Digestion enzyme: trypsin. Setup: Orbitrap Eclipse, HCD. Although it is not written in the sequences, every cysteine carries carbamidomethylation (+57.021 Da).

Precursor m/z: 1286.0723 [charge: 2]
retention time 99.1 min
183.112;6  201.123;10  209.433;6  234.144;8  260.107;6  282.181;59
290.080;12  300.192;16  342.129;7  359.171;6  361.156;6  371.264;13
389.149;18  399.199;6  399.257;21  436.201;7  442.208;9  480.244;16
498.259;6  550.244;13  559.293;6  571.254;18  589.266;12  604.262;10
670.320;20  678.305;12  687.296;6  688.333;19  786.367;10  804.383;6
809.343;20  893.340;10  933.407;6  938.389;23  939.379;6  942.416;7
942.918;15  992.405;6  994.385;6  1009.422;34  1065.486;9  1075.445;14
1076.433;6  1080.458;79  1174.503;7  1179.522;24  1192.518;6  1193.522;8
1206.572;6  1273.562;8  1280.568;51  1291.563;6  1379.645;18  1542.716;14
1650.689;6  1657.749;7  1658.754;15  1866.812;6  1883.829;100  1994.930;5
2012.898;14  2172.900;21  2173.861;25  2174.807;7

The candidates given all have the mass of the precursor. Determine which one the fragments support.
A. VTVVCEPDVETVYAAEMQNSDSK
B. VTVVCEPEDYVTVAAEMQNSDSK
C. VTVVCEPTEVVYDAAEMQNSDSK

Option B. Matched b and y ion counts: 17 for A, 22 for B and 17 for C.

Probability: 0.99
Annotated peaks: 1883.829 -> y17; 1080.458 -> y10; 282.181 -> b3-H2O; 1280.568 -> y12; 1009.422 -> y9; 1179.522 -> y11; 938.389 -> y8; 399.257 -> b4; 2172.900 -> y19; 809.343 -> y7; 670.320 -> b6-H2O; 688.333 -> b6; 1379.645 -> y13; 389.149 -> int. VCE; 300.192 -> b3; 942.918 -> y17^2+i; 1658.754 -> y15+i; 1542.716 -> y14; 550.244 -> y5; 371.264 -> a4; 290.080 -> int. CE; 678.305 -> y6; 201.123 -> b2; 604.262 -> int. PEDYV; 234.144 -> y2; 1273.562 -> b11-H2O; 1193.522 -> b10+i; 1657.749 -> y15; 942.416 -> y17^2; 1174.503 -> b10-H2O; 342.129 -> int. PED; 436.201 -> y4; 1192.518 -> b10; 559.293 -> b5; 1866.812 -> y17-NH3; 992.405 -> y9-NH3; 933.407 -> y17-H2O^2; 359.171 -> int. VVC; 260.107 -> int. VC; 183.112 -> b2-H2O